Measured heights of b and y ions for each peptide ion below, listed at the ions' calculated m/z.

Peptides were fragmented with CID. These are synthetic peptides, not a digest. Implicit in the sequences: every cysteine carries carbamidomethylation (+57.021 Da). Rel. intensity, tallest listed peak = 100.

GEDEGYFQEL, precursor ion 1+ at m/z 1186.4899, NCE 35
389.203/3 y3
431.141/2 b4
488.162/1 b5
536.271/20 y4
651.226/15 b6
699.335/6 y5
756.356/9 y6
798.294/32 b7
885.399/7 y7
926.353/47 b8
1000.426/15 y8
1055.395/100 b9
1129.468/1 y9

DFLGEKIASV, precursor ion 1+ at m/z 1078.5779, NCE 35
376.187/4 b3
389.239/1 y4
433.208/3 b4
517.334/11 y5
562.251/26 b5
646.377/2 y6
690.346/15 b6
703.398/9 y7
803.430/100 b7
816.483/6 y8
874.467/66 b8
961.499/30 b9
963.551/25 y9

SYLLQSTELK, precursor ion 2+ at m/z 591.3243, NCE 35
251.103/47 b2
260.197/11 y2
289.163/1 y5²⁺
353.193/1 y6²⁺
364.187/76 b3
389.239/13 y3
409.735/1 y7²⁺
466.277/32 y8²⁺
477.271/40 b4
490.287/20 y4
547.808/6 y9²⁺
577.319/62 y5
605.329/12 b5
692.361/9 b6
705.378/97 y6
793.409/5 b7
818.462/100 y7
922.452/11 b8
931.546/97 y8
1035.536/13 b9
1094.609/1 y9

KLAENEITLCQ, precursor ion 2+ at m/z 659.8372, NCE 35
242.186/4 b2
307.107/43 y2
313.223/4 b3
343.179/2 b6²⁺
420.191/16 y3
442.266/9 b4
450.245/2 b8²⁺
506.787/6 b9²⁺
521.239/39 y4
556.309/5 b5
586.803/68 b10²⁺
634.323/16 y5
685.352/13 b6
763.365/4 y6
798.436/77 b7
877.408/7 y7
899.483/41 b8
1006.451/4 y8
1012.567/100 b9
1077.488/5 y9
1172.598/56 b10
1190.572/3 y10

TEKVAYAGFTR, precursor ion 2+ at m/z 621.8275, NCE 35
175.119/1 y1
231.098/3 b2
265.153/1 b5²⁺
276.150/1 y5²⁺
276.167/1 y2
359.193/8 b3
382.203/1 b7²⁺
393.201/1 y7²⁺
410.714/1 b8²⁺
423.235/3 y3
442.735/1 y8²⁺
458.261/39 b4
480.257/16 y4
484.248/1 b9²⁺
506.782/70 y9²⁺
529.298/14 b5
551.294/20 y5
571.304/3 y10²⁺
692.361/8 b6
714.357/37 y6
763.398/6 b7
785.394/100 y7
820.420/2 b8
884.462/55 y8
967.488/2 b9
1012.557/8 y9
1068.536/1 b10
1141.600/1 y10

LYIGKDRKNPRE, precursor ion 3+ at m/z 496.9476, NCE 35
148.060/3 y1
201.111/1 y3²⁺
258.132/1 y4²⁺
277.155/12 b2
288.181/1 b5²⁺
304.162/1 y2
322.180/1 y5²⁺
345.695/1 b6²⁺
390.239/3 b3
400.230/11 y6²⁺
401.214/3 y3
423.745/8 b7²⁺
447.260/11 b4
457.744/14 y7²⁺
515.257/2 y4
521.791/5 y8²⁺
544.814/1 b9²⁺
550.302/44 y9²⁺
575.355/2 b5
593.341/2 b10²⁺
606.844/100 y10²⁺
643.352/1 y5
688.376/24 y11²⁺
690.382/2 b6
846.483/1 b7
974.578/1 b8

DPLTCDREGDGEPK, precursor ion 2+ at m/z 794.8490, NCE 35
244.166/4 y2
326.171/1 b3
366.164/1 y7²⁺
373.208/1 y3
427.219/1 b4
429.692/1 b7²⁺
430.230/7 y4
444.215/1 y8²⁺
494.214/1 b8²⁺
545.257/1 y5
580.238/1 b10²⁺
581.743/1 y10²⁺
587.249/1 b5
602.278/1 y6
632.267/2 y11²⁺
673.270/1 b12²⁺
688.809/5 y12²⁺
702.276/2 b6
721.796/1 b13²⁺
731.321/1 y7
737.336/100 y13²⁺
858.377/1 b7
887.422/4 y8
987.420/1 b8
1002.449/1 y9
1044.442/5 b9
1159.468/9 b10
1162.479/1 y10
1216.490/1 b11
1263.527/1 y11
1345.532/9 b12
1376.611/1 y12
1442.585/1 b13